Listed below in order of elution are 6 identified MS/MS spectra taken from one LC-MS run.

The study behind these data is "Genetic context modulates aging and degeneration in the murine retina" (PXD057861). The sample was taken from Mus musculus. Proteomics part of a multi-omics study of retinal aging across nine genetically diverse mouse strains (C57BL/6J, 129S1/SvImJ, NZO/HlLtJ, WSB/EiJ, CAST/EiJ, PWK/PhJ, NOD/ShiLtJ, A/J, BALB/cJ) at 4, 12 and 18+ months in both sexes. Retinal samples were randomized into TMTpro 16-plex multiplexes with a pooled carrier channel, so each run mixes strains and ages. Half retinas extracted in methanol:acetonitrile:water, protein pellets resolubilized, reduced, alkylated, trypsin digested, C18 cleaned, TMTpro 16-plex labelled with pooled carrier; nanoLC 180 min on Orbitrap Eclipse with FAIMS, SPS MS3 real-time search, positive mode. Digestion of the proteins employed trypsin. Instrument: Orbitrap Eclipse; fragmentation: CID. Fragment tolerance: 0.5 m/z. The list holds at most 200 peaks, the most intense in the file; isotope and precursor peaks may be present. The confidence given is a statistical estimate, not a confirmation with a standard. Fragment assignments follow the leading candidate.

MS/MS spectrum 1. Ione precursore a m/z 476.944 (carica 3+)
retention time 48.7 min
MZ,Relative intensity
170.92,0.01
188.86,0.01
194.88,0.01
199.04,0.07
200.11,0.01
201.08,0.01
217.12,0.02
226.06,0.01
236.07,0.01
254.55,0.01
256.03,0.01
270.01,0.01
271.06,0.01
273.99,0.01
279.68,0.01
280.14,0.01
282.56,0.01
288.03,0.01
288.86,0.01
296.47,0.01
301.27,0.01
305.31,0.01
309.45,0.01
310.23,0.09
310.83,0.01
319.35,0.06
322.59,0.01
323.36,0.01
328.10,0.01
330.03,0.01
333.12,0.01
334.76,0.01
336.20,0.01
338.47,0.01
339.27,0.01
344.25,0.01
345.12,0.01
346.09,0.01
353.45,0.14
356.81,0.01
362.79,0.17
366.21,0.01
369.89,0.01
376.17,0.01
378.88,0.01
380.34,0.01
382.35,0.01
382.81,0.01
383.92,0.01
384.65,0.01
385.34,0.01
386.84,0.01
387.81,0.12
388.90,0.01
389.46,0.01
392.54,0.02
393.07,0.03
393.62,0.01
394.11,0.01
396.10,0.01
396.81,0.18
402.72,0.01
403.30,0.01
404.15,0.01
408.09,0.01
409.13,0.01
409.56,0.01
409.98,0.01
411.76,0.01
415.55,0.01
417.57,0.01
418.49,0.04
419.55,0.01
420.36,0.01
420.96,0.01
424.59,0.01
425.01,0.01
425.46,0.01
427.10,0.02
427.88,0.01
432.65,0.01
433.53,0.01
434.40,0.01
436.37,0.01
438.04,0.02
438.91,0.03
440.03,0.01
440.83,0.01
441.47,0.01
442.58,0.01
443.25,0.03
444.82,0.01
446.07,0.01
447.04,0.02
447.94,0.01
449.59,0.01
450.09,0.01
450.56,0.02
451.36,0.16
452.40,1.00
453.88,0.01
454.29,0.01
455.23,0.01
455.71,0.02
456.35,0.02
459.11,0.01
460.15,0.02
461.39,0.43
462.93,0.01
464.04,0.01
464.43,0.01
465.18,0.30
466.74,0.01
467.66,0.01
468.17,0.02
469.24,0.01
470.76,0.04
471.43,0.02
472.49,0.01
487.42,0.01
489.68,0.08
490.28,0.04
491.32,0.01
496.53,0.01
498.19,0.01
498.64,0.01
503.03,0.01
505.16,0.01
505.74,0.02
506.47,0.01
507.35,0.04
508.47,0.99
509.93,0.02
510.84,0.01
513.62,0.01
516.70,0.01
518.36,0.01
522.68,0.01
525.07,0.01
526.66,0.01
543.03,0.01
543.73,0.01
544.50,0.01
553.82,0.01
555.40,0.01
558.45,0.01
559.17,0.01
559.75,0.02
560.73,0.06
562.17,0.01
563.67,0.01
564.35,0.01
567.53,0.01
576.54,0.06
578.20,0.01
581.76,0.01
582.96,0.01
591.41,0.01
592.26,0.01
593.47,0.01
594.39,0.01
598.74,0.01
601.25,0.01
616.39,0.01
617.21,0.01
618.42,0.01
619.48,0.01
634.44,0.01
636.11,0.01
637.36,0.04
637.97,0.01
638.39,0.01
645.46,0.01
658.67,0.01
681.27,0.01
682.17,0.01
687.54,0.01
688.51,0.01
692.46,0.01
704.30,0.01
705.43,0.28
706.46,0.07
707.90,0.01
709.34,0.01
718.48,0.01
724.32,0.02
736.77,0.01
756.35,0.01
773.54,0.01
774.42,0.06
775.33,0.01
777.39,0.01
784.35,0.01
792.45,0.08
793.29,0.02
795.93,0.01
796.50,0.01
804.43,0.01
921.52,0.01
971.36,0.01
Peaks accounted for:
  451.36 y1
  508.47 y2
  637.36 y3
  319.35 y3^2
  724.32 y4
  362.79 y4^2
  576.54 b3
  705.43 b4
  353.45 b4^2
  792.45 b5
  396.81 b5^2
  461.39 b6^2
  489.68 b7^2
  774.42 b5-H2O
  387.81 b5-H2O^2
  452.40 b6-H2O^2
  775.33 b5-H2O isotope
  793.29 b5 isotope
Candidate: [TMTpro]-LSAESEGK[TMTpro], probability 0.99
Theoretical neutral mass: 1427.8117 Da | Species: Mus musculus

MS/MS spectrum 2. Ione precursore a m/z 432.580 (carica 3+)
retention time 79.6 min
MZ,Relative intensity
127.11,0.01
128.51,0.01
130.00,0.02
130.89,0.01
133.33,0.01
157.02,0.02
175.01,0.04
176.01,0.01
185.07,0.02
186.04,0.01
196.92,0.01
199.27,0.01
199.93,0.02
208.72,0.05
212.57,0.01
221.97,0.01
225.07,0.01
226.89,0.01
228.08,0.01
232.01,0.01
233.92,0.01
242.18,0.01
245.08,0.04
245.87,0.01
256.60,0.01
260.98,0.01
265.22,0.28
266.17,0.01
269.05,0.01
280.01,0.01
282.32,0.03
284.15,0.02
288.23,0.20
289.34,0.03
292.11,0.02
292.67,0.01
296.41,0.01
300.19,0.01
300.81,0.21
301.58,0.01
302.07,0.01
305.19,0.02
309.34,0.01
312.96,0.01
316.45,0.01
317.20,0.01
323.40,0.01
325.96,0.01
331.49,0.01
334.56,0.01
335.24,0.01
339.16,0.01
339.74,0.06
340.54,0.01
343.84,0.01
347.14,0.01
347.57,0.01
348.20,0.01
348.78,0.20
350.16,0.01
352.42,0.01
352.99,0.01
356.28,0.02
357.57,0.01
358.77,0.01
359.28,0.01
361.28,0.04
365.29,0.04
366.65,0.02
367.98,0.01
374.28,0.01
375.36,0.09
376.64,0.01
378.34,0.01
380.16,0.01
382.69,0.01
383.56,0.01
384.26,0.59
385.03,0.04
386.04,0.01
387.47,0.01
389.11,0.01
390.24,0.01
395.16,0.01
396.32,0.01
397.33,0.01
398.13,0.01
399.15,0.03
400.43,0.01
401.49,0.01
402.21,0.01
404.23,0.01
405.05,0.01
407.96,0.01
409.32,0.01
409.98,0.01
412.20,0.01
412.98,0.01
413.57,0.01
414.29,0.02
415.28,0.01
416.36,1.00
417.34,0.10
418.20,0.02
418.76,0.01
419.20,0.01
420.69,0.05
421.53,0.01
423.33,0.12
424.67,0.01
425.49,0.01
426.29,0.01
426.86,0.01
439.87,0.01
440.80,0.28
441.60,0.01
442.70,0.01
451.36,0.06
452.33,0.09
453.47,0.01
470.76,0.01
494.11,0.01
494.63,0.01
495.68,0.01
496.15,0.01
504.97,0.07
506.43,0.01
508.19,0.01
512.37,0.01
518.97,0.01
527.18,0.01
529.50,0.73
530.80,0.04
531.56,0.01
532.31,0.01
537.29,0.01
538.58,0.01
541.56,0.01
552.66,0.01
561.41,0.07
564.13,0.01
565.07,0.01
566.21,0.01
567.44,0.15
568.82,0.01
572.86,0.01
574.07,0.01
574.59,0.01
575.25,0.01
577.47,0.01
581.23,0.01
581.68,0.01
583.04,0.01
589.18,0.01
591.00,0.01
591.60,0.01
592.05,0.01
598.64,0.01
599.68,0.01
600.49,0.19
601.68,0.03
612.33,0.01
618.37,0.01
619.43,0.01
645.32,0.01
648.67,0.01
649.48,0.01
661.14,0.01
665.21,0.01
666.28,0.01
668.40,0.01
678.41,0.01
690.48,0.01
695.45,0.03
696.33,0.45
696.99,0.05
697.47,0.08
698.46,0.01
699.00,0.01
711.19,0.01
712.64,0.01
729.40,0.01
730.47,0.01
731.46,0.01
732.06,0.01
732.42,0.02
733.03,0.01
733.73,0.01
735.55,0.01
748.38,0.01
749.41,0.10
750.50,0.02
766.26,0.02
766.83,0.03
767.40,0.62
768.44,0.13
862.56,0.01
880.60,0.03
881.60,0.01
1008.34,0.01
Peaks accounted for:
  288.23 y2
  416.36 y3
  208.72 y3^2
  529.50 y4
  265.22 y4^2
  600.49 y5
  300.81 y5^2
  365.29 y6^2
  452.33 b1
  567.44 b2
  696.33 b3
  348.78 b3^2
  767.40 b4
  384.26 b4^2
  880.60 b5
  440.80 b5^2
  504.97 b6^2
  561.41 b7^2
  356.28 y6-H2O^2
  749.41 b4-H2O
  375.36 b4-H2O^2
  417.34 y3 isotope
  453.47 b1 isotope
  601.68 y5 isotope
  750.50 b4-H2O isotope
  768.44 b4 isotope
  881.60 b5 isotope
Candidate: [TMTpro]-FDEAIQLR, probability 0.99
Theoretical neutral mass: 1294.7206 Da | Species: Mus musculus

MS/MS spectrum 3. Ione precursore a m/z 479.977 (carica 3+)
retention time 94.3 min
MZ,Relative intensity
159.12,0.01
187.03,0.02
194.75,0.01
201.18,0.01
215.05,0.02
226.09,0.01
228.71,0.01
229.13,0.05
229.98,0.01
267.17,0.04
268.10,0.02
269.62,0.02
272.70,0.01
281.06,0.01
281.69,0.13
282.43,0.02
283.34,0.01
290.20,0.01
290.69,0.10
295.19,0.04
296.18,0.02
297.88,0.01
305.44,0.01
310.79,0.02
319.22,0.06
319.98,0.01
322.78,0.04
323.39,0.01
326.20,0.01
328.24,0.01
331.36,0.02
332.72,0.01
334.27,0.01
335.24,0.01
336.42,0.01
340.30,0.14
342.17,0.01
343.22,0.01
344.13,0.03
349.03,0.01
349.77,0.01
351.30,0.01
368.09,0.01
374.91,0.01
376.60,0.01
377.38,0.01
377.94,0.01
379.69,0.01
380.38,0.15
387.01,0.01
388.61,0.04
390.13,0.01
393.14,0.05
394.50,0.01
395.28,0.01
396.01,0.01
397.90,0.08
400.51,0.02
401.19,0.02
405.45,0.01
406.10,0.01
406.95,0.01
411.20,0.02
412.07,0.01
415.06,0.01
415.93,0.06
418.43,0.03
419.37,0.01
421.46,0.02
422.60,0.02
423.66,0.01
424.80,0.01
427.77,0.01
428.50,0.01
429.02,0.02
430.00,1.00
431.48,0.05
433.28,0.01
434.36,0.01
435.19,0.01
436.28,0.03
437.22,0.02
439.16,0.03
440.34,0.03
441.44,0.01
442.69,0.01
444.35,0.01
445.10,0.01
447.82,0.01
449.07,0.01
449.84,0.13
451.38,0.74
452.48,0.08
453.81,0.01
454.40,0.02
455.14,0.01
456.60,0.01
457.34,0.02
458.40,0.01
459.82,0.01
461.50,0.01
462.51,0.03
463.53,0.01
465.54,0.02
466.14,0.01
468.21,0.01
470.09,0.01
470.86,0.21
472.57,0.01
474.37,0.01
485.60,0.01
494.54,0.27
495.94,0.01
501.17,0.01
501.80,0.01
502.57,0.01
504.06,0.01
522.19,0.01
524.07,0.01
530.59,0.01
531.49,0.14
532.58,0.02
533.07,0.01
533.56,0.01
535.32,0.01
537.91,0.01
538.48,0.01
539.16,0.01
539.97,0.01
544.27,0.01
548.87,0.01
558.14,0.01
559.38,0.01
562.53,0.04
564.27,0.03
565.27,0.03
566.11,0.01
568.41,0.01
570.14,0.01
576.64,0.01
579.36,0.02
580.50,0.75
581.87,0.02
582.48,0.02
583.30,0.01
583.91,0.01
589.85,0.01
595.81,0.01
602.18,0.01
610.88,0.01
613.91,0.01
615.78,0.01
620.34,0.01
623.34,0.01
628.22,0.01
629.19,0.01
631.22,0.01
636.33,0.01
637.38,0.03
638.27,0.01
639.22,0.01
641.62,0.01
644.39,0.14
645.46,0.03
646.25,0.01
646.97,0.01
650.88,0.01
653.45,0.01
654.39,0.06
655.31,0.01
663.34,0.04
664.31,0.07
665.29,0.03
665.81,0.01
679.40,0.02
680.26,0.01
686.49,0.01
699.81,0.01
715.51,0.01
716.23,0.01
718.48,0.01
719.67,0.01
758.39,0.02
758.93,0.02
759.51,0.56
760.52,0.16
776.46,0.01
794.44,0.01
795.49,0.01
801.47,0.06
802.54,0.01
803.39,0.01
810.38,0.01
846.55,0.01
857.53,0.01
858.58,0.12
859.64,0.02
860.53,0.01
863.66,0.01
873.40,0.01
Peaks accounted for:
  451.38 y1
  580.50 y2
  290.69 y2^2
  679.40 y3
  340.30 y3^2
  397.90 y4^2
  418.43 b1
  531.49 b2
  644.39 b3
  759.51 b4
  380.38 b4^2
  858.58 b5
  430.00 b5^2
  494.54 b6^2
  419.37 b1 isotope
  452.48 y1 isotope
  532.58 b2 isotope
  645.46 b3 isotope
  680.26 y3 isotope
  760.52 b4 isotope
  859.64 b5 isotope
Candidate: [TMTpro]-LILDVEK[TMTpro], probability 0.99
Theoretical neutral mass: 1436.9100 Da

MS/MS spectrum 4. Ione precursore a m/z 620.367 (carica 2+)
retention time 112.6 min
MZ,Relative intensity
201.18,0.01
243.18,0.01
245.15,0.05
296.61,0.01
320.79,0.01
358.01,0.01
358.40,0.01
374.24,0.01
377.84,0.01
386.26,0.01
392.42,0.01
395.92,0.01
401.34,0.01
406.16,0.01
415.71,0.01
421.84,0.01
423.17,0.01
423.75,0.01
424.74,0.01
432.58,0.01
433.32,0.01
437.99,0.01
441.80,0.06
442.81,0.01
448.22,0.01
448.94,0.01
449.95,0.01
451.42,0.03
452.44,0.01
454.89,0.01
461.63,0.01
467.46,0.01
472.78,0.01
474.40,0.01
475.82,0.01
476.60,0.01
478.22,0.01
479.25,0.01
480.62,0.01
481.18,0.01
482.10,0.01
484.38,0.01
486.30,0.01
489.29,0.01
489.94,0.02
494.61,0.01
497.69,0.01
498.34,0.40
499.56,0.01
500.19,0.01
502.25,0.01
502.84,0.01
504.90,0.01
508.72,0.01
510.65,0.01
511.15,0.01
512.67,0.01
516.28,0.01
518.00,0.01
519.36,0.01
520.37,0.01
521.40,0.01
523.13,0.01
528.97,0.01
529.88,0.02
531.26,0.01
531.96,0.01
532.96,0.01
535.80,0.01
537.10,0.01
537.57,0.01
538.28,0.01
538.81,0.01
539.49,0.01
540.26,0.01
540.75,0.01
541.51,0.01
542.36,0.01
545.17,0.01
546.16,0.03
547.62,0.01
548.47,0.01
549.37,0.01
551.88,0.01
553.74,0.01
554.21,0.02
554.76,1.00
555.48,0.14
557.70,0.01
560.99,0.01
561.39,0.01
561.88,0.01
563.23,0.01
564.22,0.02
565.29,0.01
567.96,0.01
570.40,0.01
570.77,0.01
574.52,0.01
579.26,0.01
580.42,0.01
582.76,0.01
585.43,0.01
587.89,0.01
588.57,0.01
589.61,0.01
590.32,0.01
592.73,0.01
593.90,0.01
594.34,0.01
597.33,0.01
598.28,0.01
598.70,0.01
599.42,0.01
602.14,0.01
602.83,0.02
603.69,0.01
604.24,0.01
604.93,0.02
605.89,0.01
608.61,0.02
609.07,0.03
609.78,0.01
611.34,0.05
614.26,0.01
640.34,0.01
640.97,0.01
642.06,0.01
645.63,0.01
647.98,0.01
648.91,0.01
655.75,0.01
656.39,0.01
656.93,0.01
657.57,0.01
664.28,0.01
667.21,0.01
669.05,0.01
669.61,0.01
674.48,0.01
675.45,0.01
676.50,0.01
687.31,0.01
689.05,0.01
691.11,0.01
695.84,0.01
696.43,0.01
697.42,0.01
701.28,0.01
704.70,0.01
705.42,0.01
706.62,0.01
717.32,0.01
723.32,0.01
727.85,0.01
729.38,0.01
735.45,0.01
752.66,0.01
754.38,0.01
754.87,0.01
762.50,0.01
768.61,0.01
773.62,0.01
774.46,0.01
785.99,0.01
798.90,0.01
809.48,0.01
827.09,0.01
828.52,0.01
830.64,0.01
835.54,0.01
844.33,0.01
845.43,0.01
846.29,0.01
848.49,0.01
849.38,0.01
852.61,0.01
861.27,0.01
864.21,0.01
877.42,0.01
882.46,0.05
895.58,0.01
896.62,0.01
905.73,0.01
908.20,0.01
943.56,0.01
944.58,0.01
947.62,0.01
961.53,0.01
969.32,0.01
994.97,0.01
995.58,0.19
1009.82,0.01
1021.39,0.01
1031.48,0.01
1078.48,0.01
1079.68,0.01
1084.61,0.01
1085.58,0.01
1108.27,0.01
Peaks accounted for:
  245.15 y2
  882.46 b5
  995.58 b6
  611.34 prec-H2O^2
Candidate: [TMTpro]-SFTNQIIL, probability 0.90
Theoretical neutral mass: 1238.7195 Da | Species: Mus musculus

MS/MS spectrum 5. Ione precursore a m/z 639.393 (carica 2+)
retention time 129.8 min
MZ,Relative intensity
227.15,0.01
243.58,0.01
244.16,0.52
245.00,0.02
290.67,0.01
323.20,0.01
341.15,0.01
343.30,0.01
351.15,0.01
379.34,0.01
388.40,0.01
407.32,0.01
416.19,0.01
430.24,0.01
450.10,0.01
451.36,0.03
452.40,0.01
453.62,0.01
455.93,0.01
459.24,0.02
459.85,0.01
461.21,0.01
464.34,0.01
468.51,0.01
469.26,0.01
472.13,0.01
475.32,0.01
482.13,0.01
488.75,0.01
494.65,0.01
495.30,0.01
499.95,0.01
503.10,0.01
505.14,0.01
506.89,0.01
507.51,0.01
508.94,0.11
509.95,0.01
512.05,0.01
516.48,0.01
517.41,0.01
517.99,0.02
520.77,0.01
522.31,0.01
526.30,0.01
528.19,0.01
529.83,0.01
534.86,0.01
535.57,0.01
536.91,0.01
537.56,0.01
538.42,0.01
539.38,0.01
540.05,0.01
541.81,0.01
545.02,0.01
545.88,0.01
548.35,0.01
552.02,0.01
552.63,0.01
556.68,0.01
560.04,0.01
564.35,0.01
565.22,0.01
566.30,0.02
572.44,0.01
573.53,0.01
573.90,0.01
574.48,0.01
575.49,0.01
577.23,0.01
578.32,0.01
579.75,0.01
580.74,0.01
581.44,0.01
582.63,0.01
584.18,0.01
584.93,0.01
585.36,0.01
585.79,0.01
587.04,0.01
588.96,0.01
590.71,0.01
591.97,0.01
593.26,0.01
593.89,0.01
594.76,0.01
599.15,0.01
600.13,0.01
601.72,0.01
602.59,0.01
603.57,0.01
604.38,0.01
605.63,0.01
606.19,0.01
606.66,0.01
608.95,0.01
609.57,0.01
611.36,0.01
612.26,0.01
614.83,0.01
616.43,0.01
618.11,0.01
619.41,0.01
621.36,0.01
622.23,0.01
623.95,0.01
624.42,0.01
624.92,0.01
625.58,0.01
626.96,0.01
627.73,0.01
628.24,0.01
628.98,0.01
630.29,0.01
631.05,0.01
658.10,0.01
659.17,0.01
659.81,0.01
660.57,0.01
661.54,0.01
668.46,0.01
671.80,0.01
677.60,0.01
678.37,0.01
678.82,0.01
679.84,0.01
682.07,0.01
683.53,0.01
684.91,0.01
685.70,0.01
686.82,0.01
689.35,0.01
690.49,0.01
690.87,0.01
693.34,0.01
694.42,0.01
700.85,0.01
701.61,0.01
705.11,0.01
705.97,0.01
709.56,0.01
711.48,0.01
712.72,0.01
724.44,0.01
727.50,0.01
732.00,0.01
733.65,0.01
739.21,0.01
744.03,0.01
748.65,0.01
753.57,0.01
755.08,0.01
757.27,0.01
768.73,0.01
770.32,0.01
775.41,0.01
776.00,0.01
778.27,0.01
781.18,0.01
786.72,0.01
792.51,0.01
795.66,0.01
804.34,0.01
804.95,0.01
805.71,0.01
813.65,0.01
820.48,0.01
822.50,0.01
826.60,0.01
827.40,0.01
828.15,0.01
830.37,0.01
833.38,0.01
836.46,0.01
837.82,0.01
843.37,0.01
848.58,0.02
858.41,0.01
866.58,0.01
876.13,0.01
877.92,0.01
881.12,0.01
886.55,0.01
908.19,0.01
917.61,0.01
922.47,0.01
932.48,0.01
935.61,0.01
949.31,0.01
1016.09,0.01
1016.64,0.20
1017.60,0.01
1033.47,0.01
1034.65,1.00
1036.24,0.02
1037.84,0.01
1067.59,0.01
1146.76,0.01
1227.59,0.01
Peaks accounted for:
  244.16 y2
  848.58 b5
  1034.65 b7
  517.99 b7^2
  1016.64 b7-H2O
  1017.60 b7-H2O isotope
Candidate: [TMTpro]-AVLLFSVPQ, probability 0.90
Theoretical neutral mass: 1276.7716 Da | Species: Mus musculus

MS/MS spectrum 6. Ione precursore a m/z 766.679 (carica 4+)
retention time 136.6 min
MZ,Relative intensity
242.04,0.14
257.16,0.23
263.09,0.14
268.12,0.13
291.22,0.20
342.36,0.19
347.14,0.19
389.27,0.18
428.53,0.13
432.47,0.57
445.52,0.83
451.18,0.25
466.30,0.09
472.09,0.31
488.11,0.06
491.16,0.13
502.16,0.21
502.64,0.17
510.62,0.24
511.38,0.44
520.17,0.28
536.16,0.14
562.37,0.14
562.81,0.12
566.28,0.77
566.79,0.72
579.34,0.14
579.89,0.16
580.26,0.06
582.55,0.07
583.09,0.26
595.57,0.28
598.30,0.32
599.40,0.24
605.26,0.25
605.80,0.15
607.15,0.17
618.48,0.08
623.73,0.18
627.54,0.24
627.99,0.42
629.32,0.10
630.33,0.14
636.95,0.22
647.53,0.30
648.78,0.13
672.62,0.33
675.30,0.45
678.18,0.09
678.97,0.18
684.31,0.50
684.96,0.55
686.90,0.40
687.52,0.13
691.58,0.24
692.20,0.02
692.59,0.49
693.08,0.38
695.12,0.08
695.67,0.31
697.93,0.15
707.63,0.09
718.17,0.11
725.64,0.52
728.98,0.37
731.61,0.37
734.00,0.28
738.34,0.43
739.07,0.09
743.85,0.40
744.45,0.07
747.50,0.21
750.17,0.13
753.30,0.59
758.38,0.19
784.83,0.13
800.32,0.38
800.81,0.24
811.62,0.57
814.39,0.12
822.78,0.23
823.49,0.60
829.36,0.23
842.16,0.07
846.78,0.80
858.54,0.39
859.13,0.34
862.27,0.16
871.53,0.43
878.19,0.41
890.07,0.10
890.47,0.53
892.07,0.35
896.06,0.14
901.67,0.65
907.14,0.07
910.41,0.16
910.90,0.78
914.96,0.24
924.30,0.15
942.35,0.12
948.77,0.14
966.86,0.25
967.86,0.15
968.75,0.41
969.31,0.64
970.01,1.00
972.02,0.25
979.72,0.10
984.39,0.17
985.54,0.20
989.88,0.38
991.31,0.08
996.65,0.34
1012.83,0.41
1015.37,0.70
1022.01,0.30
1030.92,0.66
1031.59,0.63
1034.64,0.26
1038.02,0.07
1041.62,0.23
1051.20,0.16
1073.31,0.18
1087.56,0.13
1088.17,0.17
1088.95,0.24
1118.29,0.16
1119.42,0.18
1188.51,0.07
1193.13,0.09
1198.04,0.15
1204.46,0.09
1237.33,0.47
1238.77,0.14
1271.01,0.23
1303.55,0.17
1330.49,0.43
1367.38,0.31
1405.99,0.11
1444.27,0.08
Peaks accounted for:
  451.18 y1
  579.34 y2
  692.59 y3
  1188.51 y7
  846.78 y11^2
  910.90 y12^2
  1030.92 y14^2
  1087.56 y15^2
  725.64 y15^3
  753.30 b4
  890.47 b5
  566.28 b7^2
  686.90 b9^2
  743.85 b10^2
  800.32 b11^2
  1118.29 b16^2
  1041.62 y6-H2O
  985.54 b6-H2O
  562.37 a3 or y2-NH3
  829.36 y4 or b18^3
Candidate: [TMTpro]-VDAYHLQLQNLLYEVMHLQK[TMTpro], probability 0.99
Theoretical neutral mass: 3062.6872 Da | Species: Mus musculus